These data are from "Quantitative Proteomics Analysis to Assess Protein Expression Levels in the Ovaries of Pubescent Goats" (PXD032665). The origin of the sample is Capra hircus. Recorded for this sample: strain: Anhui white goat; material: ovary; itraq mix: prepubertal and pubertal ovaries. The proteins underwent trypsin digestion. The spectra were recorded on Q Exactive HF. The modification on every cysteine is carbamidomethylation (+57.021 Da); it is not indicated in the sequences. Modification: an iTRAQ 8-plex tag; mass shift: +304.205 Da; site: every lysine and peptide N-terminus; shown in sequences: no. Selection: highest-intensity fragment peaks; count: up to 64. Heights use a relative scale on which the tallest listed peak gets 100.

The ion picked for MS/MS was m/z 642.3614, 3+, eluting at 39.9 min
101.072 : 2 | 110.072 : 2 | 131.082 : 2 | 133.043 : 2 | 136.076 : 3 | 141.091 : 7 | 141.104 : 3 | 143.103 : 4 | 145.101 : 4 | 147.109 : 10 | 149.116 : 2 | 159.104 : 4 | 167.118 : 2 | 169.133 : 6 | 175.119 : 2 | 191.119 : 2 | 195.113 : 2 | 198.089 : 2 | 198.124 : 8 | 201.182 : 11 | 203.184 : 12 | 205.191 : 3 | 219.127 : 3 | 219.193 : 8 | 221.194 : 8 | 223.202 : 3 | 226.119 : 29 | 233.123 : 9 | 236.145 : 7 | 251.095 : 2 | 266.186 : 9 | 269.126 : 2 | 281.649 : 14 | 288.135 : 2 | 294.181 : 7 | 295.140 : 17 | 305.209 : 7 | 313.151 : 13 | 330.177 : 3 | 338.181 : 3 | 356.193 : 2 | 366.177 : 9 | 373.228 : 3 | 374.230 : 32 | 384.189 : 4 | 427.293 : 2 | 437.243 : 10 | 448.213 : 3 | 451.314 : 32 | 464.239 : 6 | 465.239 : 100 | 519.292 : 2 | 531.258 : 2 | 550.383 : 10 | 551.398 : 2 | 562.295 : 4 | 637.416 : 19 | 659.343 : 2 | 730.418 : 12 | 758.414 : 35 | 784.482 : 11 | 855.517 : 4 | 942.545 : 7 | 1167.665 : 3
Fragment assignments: 465.239 is b1, 758.414 is b4, 451.314 is y1, 226.119 is internal PQ, 637.416 is y3, 295.140 is internal PQS-H2O, 313.151 is internal PQS, 730.418 is a4, 784.482 is y4, 437.243 is a1, 550.383 is y2, 198.124 is internal PQ-CO, 305.209 is cleaved tag, 294.181 is internal PPV, 942.545 is y6, 562.295 is b2, 855.517 is y5, 1167.665 is y8, 659.343 is b3, 195.113 is internal PP, 133.043 is imm C(cam), 519.292 is internal PPVPQ, 101.072 is imm Q, 167.118 is internal PP-CO
Match: CPPVPQSAFSVK (prob. 0.99)
Modified residues: only the fixed ones | Elemental formula: C73[13C]14H141N21[15N]2O23S | Calculated monoisotopic mass: 1924.0702 Da | Cleavages seen: 10 of 11 | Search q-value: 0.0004